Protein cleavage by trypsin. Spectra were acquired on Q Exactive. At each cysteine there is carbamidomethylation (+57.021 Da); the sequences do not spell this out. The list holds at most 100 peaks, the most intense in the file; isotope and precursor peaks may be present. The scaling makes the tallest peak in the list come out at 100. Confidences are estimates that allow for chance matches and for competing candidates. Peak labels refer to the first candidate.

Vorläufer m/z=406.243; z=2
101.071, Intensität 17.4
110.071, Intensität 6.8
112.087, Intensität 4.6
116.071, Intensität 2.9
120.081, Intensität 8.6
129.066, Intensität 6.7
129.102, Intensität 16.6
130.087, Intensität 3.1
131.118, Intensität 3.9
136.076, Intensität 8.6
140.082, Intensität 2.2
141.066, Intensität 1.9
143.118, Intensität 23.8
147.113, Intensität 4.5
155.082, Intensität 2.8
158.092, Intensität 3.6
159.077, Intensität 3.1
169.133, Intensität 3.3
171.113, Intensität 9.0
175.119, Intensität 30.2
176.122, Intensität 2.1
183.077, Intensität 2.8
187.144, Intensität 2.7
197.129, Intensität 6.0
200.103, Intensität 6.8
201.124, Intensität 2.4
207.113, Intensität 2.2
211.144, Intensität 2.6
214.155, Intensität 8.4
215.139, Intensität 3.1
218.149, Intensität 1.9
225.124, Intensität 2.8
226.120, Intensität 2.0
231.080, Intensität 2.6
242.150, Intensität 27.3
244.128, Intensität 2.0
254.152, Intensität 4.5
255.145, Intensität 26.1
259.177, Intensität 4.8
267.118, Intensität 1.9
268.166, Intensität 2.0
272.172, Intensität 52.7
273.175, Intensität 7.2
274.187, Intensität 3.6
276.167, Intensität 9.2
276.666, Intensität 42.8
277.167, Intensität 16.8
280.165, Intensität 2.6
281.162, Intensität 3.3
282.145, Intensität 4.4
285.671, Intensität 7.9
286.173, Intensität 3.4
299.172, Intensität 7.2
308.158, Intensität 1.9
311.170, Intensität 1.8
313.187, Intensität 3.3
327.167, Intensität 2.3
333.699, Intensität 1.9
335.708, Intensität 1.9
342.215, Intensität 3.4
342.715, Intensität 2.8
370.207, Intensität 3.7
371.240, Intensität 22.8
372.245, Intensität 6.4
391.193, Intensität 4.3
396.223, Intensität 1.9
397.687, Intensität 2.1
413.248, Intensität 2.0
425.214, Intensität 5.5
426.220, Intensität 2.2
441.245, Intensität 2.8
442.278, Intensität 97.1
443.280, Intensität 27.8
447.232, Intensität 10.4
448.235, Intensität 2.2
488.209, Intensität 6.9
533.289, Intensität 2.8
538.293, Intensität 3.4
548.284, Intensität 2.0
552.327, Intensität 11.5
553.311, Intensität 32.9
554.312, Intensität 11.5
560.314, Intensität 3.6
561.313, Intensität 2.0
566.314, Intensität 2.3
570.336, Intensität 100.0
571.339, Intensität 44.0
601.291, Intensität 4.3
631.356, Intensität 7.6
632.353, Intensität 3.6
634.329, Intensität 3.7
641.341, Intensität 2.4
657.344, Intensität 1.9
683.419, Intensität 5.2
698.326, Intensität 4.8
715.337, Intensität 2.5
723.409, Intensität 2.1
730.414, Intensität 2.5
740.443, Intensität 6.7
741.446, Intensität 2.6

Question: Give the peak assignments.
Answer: 101.07 a2 | 112.09 imm R-NH3 | 129.07 b2 | 143.12 internal GI-CO | 158.09 y1-NH3 | 169.13 internal VP-CO | 171.11 internal GI | 175.12 y1 | 176.12 y1 M+1 | 197.13 internal VP | 200.10 internal QA | 214.16 a3 | 242.15 b3 | 255.15 y2-NH3 | 268.17 internal AVP | 272.17 y2 | 273.18 y2 M+1 | 285.67 y5^2+ | 286.17 y5^2+ M+1 | 299.17 internal GIQ | 313.19 internal IQA | 333.70 y6-NH3^2+ | 342.22 y6^2+ | 342.72 y6^2+ M+1 | 370.21 b4 | 371.24 y3 | 372.25 y3 M+1 | 396.22 internal QAVP | 413.25 a5 | 441.25 b5 | 442.28 y4 | 443.28 y4 M+1 | 553.31 y5-NH3 | 554.31 y5-NH3 M+1 | 570.34 y5 | 571.34 y5 M+1 | 683.42 y6 | 723.41 y7-NH3 | 740.44 y7 | 741.45 y7 M+1

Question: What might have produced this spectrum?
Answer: AGIQAVPR
ID confidence: near certain
Other candidates: none found

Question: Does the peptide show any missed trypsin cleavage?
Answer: No missed sites.

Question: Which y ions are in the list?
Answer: y1, y2, y3, y4, y5, y6 and y7.